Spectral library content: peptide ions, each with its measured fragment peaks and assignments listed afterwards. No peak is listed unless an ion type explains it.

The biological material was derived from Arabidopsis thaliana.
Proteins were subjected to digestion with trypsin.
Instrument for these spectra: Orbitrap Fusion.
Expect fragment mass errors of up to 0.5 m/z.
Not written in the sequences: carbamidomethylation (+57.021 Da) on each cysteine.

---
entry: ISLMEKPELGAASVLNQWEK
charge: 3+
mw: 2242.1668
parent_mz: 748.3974
ions:
  129.1: 19  # y1-H2O
  147.1: 12  # y1
  159.0: 15  # immonium W
  173.2: 22  # a2
  201.1: 26  # b2
  258.1: 15  # y2-H2O
  276.1: 7  # y2
  314.2: 15  # b3
  444.2: 9  # y3-H2O
  462.3: 28  # y3
  463.2: 11  # y3 isotope
  573.3: 11  # y10^2 or y4-NH3
  590.3: 15  # y4
  655.4: 9  # b13-H2O^2
  702.4: 7  # b6
  704.4: 58  # y5
  705.3: 18  # y5 isotope
  771.6: 13  # y14^2
  800.4: 11  # y6-NH3
  817.5: 100  # y6
  818.4: 45  # y6 isotope
  835.5: 17  # y15^2
  916.5: 35  # y7
  917.5: 20  # y7 isotope
  928.5: 21  # b8
  929.5: 9  # b8 isotope
  965.6: 15  # y17^2
  986.5: 13  # y8-NH3
  1003.5: 78  # y8
  1004.5: 30  # y8 isotope
  1021.9: 10  # y18^2
  1041.6: 11  # b9
  1056.6: 21  # y19-H2O^2 or y9-H2O
  1065.7: 22  # y19^2
  1074.6: 34  # y9
  1075.5: 15  # y9 isotope
  1098.6: 14  # b10
  1145.6: 11  # y10
  1169.6: 15  # b11
  1170.8: 9  # b11 isotope
  1202.6: 24  # y11
  1203.6: 15  # y11 isotope
  1309.7: 14  # b13-H2O
  1310.7: 9  # b13-H2O isotope
  1315.7: 7  # y12
  1541.8: 33  # y14
  1542.7: 26  # y14 isotope
How sure: 0.99

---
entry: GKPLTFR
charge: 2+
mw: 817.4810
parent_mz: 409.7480
ions:
  157.0: 3  # y1-H2O
  169.0: 6  # b2-NH3
  175.2: 9  # y1
  186.1: 12  # b2
  305.2: 2  # y2-NH3
  317.3: 11  # y5^2
  423.2: 32  # y3
  424.3: 5  # y3 isotope
  519.3: 4  # y4-NH3
  536.3: 33  # y4
  537.3: 11  # y4 isotope
  615.4: 3  # y5-H2O
  633.3: 100  # y5
  634.3: 32  # y5 isotope
How sure: 0.95

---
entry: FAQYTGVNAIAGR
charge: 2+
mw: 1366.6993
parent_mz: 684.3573
ions:
  136.1: 14  # immonium Y
  175.0: 15  # y1
  191.0: 20  # a2
  219.1: 18  # b2
  303.2: 11  # y3
  329.2: 13  # b3-H2O
  347.2: 30  # b3
  416.3: 13  # y4
  487.2: 14  # y5
  757.4: 66  # y8
  758.5: 24  # y8 isotope
  858.5: 100  # y9
  859.5: 50  # y9 isotope
  1021.5: 84  # y10
  1022.6: 42  # y10 isotope
  1132.6: 17  # y11-NH3
  1149.7: 21  # y11
How sure: 0.99

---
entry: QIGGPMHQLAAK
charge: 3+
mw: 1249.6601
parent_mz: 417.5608
ions:
  129.0: 100  # y1-H2O
  147.1: 57  # y1
  214.2: 32  # a2
  218.2: 39  # y2
  224.1: 16  # b2-H2O
  271.2: 17  # a3 or y3-H2O
  289.2: 28  # y3
  361.1: 18  # b7^2
  384.3: 22  # y4-H2O
  448.3: 23  # y8^2
  530.3: 22  # y5
  667.4: 39  # y6
  721.4: 22  # b7
How sure: 0.99

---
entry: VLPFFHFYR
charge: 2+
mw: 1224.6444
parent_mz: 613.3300
ions:
  175.1: 18  # y1
  185.1: 39  # a2
  213.1: 17  # b2
  311.8: 16  # y4^2
  338.2: 8  # y2
  385.3: 27  # y5^2
  485.2: 39  # y3
  486.2: 16  # y3 isotope
  507.5: 83  # y7^2
  622.4: 69  # y4
  623.3: 26  # y4 isotope
  752.3: 11  # y5-NH3
  769.4: 87  # y5
  916.4: 51  # y6
  996.5: 28  # y7-NH3
  1013.5: 100  # y7
How sure: 0.99

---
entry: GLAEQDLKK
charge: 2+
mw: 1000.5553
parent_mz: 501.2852
ions:
  129.1: 47  # y1-H2O
  143.0: 61  # a2
  147.1: 17  # y1
  171.0: 50  # b2
  242.2: 14  # b3
  257.2: 11  # y2-H2O
  275.2: 27  # y2
  388.4: 12  # y3
  492.4: 12  # p-H2O^2
  614.3: 22  # b6 or y5-NH3
  631.4: 21  # y5
  742.4: 15  # y6-H2O
  760.4: 61  # y6
  761.4: 25  # y6 isotope
  813.4: 12  # y7-H2O
  831.4: 100  # y7
  832.5: 50  # y7 isotope
How sure: 0.99